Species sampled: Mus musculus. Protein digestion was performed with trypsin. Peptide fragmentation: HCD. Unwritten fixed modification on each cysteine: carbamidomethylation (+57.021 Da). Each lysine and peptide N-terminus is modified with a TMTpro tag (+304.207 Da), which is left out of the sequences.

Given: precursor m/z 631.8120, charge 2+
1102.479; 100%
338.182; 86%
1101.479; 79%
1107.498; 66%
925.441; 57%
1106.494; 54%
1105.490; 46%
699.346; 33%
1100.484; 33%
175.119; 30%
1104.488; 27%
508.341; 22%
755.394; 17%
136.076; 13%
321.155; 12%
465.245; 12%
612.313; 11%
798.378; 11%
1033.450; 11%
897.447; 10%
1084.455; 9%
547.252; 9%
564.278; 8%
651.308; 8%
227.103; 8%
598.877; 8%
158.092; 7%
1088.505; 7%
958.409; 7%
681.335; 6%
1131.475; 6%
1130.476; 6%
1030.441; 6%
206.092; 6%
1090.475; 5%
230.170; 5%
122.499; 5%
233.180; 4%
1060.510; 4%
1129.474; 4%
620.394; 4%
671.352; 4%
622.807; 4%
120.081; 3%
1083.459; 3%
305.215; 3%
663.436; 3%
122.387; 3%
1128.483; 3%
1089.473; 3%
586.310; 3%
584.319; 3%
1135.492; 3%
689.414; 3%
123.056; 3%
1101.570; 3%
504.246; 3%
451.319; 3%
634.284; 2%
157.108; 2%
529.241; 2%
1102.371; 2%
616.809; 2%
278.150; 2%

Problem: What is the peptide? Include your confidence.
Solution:
1. CFSPEYR 0.98

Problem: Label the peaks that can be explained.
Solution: y2+ (338.182); b5+ (925.441); b3+ (699.346); y1+ (175.119); imm. Y (136.076); y2-NH3+ (321.155); b1+ (465.245); b2+ (612.313); y6+ (798.378); a5+ (897.447); y4-NH3+ (547.252); y4+ (564.278); y5+ (651.308); y1-NH3+ (158.092); b6+ (1088.505); b3-H2O+ (681.335); a6+ (1060.510); a3+ (671.352); precursor-H2O++ (622.807); imm. F (120.081); whole tag (305.215); a2+ (584.319); y5-NH3+ (634.284); y1-H2O+ (157.108)

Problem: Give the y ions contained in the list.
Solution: y1, y2, y4, y5 and y6.

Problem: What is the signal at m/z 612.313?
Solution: The signal at m/z 612.313 is annotated b2+: the first 2 residues (CF), charge 1+.

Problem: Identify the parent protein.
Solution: Synaptic vesicle glycoprotein 2A (Sv2a, Q9JIS5), residues 438 to 444.